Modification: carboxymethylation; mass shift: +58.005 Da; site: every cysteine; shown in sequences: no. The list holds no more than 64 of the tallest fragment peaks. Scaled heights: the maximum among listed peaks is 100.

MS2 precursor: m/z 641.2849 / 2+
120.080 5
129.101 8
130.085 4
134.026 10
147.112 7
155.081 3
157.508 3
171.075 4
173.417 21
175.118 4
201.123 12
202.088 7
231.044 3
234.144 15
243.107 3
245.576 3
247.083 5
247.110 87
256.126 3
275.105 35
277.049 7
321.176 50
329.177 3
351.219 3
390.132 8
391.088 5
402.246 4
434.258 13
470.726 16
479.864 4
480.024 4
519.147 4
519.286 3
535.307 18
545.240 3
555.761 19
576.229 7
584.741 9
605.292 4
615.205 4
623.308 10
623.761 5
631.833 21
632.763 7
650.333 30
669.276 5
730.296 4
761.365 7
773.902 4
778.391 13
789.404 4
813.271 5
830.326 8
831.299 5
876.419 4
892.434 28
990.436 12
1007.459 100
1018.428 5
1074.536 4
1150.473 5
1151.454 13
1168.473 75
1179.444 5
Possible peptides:
* ICDNQDTISSK	99%
Precursor error: -0.2 ppm
Cleavages seen: 10 of 10
Observed mass: 1280.555 Da
Termini: one end was not made by the enzyme
Residues the ladder does not order: none
Interpreted peaks: 129.101 y1-H2O+; 130.085 y1-NH3+; 147.112 y1+; 201.123 int. IS; 234.144 y2+; 243.107 int. NQ; 247.110 a2+; 275.105 b2+; 277.049 int. CD; 321.176 y3+; 390.132 b3+; 391.088 int. CDN; 434.258 y4+; 519.147 int. CDNQ; 535.307 y5+; 576.229 y10-NH3++; 584.741 y10++; 615.205 b5-NH3+; 632.763 precursor-NH3++; 650.333 y6+; 761.365 y7-NH3+; 778.391 y7+; 892.434 y8+; 990.436 y9-NH3+; 1007.459 y9+; 1150.473 y10-H2O+; 1151.454 y10-NH3+; 1168.473 y10+

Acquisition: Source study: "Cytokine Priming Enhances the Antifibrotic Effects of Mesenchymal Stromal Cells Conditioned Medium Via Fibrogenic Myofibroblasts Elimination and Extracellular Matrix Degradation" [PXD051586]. The specimen is from Homo sapiens. Sample conditions: strain: adipose-derived mesenchymal stromal cells; material: conditioned medium; treatment: none (resting); extract: proteins retained on 3 kDa filter. Proteins were digested with trypsin. The peptides were measured on Orbitrap Fusion.